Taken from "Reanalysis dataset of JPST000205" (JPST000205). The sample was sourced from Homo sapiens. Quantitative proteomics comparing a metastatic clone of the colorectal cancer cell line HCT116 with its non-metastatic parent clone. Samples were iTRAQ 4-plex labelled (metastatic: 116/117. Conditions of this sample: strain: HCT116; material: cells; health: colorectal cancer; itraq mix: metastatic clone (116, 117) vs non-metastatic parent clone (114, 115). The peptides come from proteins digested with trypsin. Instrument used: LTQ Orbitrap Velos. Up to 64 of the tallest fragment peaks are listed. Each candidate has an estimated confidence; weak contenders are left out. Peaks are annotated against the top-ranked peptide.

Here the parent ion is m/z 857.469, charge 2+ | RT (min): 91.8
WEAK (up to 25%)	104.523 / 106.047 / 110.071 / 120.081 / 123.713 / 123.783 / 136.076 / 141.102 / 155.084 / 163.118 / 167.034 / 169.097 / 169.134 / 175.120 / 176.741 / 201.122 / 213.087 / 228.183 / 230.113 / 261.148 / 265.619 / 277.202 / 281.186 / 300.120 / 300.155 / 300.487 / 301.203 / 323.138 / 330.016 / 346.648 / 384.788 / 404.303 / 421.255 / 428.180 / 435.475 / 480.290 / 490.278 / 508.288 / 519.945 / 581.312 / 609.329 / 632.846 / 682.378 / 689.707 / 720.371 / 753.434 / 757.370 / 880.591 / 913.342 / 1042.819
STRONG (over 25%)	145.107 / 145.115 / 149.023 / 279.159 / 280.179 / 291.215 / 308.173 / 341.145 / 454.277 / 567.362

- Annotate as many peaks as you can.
  291.215 y1, 454.277 y2, 567.362 y3, 753.434 y5, 308.173 b1, 421.255 b2, 508.288 b3, 720.371 b5, 490.278 b3-H2O, 280.179 a1, 480.290 a3, 300.120 int SPD, 300.155 int LAD, 341.145 int PDQ, 428.180 int SPDQ, 136.076 immonium Y, 145.107 intact tag, 281.186 a1 13C

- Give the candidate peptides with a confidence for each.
  (+144.10)-YISPDQLADLYK(+144.10) [99%]

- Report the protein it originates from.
  Alpha-enolase (ENO1, P06733), residues 270 to 281.